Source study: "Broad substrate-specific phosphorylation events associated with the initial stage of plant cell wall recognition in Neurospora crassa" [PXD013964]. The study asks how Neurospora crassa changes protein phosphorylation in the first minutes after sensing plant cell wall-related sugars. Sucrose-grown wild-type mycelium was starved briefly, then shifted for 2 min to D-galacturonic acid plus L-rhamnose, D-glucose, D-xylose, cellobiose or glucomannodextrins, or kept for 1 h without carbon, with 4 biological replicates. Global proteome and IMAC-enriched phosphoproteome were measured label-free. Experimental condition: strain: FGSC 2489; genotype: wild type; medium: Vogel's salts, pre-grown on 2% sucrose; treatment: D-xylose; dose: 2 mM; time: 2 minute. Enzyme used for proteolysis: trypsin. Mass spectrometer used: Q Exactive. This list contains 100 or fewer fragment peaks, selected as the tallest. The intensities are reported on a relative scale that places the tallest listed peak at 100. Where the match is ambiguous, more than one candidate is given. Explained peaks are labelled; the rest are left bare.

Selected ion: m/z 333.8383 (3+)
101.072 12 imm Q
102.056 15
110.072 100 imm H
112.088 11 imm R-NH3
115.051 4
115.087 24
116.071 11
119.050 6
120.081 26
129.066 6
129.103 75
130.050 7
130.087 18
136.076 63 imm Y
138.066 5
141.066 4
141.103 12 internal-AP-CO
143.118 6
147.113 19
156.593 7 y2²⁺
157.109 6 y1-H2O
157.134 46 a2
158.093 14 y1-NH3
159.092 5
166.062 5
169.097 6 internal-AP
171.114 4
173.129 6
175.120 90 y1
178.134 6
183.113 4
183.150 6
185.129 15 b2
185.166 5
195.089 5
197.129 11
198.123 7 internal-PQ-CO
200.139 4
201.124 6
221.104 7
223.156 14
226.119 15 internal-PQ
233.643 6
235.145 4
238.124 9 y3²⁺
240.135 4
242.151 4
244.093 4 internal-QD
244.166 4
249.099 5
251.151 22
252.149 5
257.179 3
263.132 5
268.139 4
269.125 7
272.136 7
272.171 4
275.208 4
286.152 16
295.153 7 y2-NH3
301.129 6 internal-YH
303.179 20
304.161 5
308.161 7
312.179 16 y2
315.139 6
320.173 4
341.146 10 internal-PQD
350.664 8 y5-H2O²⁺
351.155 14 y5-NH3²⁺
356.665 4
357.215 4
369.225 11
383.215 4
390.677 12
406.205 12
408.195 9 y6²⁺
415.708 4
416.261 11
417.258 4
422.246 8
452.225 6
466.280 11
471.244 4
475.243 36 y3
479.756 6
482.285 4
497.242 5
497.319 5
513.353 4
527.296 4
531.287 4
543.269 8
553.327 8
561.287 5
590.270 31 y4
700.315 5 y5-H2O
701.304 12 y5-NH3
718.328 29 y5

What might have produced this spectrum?
LAPQDYHR
ID confidence: 0.99
Could also be: none close

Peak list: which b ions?
b2.

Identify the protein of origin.
Phosphatidylserine decarboxylase proenzyme 2 (PSD2, Q1K8E2), residues 874 to 881.